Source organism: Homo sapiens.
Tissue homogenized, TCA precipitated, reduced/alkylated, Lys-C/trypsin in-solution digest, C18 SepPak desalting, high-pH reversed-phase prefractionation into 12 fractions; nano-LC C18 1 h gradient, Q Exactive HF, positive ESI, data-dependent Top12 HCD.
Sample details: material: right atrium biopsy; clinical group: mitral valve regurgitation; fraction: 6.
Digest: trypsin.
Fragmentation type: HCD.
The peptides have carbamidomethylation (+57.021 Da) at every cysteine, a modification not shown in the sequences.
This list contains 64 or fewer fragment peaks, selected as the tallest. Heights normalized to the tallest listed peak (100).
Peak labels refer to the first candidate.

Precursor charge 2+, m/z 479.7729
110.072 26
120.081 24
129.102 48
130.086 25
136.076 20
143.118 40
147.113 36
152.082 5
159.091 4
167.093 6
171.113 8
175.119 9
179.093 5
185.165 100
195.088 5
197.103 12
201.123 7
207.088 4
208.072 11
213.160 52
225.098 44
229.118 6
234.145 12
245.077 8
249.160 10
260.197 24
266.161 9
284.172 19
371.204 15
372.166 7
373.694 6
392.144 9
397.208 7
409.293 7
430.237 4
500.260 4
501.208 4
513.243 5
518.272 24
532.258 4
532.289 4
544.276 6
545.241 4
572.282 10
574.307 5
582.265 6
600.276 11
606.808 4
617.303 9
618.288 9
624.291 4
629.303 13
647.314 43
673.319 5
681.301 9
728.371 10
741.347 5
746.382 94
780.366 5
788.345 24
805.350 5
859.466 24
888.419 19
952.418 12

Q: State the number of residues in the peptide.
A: Length: 8 residues.

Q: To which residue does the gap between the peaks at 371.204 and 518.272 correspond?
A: The match is phenylalanine (F): gap 147.068, residue mass 147.068.

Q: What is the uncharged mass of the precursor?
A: 957.531 Da, where the mass equals 2 times (m/z − 1.00728).

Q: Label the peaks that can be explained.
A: y1 +K (147.113), y2 +H (284.172), y3 +S (371.204), y4 +F (518.272), y5 +E (647.314), y6 +V (746.382), y6(2+) (373.694), y7 +L (859.466), y7(2+) (430.237), b2 +VL (213.160), y1-H2O (129.102), y1-NH3 (130.086), y2-H2O (266.161), y4-H2O (500.260), y5-H2O (629.303), y6-H2O (728.371), a2 (185.165), SH-CO internal (197.103), VE-CO internal (201.123), SH-H2O internal (207.088), SH internal (225.098), VE internal (229.118), FSH internal (372.166), EFSH internal (501.208), imm. H (110.072), imm. F (120.081)

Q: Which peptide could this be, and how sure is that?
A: VLVEFSHK
Estimated probability: 0.99

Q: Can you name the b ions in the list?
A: b2.

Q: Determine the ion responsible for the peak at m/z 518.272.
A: The m/z 518.272 peak is y4, meaning the last 4 residues (FSHK), charge 1+.